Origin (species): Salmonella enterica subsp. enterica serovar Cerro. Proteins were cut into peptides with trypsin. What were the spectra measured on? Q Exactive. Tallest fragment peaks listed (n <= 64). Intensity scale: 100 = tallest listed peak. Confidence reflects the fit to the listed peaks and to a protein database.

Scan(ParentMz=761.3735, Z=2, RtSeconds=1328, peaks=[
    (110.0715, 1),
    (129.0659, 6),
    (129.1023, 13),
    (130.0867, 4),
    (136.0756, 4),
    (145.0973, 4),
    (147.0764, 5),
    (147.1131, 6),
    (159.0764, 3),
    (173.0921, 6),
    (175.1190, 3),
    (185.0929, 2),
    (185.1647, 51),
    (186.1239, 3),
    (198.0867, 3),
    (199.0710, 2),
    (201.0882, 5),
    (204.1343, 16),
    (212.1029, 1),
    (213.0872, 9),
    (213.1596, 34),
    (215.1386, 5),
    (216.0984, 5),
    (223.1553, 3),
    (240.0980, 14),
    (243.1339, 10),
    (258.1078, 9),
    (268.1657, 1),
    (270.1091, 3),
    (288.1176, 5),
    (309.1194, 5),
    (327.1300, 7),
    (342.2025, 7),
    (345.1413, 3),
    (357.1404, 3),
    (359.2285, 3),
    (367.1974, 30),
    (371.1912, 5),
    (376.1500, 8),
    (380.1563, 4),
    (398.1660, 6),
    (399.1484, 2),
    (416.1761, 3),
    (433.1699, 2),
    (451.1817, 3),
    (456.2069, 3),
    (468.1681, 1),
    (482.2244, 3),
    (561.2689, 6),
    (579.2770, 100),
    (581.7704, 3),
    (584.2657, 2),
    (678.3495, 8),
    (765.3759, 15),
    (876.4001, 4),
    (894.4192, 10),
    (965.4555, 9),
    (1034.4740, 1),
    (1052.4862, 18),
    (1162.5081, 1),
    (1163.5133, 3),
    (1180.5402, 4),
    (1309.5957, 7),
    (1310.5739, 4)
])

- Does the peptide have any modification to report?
  No modification to report.

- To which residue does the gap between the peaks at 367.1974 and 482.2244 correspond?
  The gap amounts to 115.0270; the matching residue is aspartate (D) at residue mass 115.0269.

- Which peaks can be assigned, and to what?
  579.2770 (y_5), 185.1647 (a_2), 213.1596 (b_2), 367.1974 (y_3), 1052.4862 (y_10), 204.1343 (y_2), 765.3759 (y_7), 240.0980 (int(EQ-H2O)), 129.1023 (y_1-H2O), 894.4192 (y_8), 243.1339 (int(LE)), 258.1078 (int(EQ)), 213.0872 (int(PD)), 965.4555 (y_9), 678.3495 (y_6), 376.1500 (int(PDY)), 342.2025 (b_3), 1309.5957 (y_12), 327.1300 (int(EQS-H2O)), 173.0921 (int(AE-CO)), 561.2689 (y_5-H2O), 147.1131 (y_1), 216.0984 (int(QS)), 215.1386 (int(LE-CO)), 371.1912 (int(LEQ)), 288.1176 (int(SAE)), 201.0882 (int(AE)), 1180.5402 (y_11), 130.0867 (y_1-NH3), 136.0756 (imm. Y), 416.1761 (int(EQSA)), 482.2244 (y_4), 1163.5133 (y_11-NH3), 581.7704 (y_11-H2O++), 186.1239 (y_2-H2O), 270.1091 (int(SAE-H2O)), 345.1413 (int(EQS)), 198.0867 (int(QS-H2O)), 159.0764 (int(SA)), 433.1699 (int(PDYG)), 185.0929 (int(PD-CO)), 1034.4740 (y_10-H2O)

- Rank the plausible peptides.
  1. VLEQSAESVPDYGK | almost certain, 99%

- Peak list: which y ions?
  y1, y2, y3, y4, y5, y6, y7, y8, y9, y10, y11 and y12.

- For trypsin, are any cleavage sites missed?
  None present.